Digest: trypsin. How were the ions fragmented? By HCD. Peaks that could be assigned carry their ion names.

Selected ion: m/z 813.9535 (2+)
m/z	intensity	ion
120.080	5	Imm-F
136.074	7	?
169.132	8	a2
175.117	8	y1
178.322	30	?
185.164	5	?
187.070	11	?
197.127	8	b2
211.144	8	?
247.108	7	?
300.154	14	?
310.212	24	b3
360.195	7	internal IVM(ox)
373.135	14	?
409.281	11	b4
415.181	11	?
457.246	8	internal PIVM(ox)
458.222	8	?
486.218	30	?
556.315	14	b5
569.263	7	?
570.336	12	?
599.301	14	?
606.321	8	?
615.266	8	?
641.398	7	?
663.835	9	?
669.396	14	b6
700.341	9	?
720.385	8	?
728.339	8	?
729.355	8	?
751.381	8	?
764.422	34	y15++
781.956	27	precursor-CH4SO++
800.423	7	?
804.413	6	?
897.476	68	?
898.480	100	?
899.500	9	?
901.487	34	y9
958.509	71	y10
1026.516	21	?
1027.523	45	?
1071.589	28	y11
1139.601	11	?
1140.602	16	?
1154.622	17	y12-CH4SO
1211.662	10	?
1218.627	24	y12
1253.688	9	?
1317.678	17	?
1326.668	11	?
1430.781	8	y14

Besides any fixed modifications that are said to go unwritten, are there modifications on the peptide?
Yes, specifically oxidation on M5.

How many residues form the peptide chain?
Residues: 16.

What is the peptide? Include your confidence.
VPIVM(ox)IGPGTGVAPFR (0.99)

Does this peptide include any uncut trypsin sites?
No missed sites.

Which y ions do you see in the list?
y1, y9, y10, y11, y12, y14 and y15.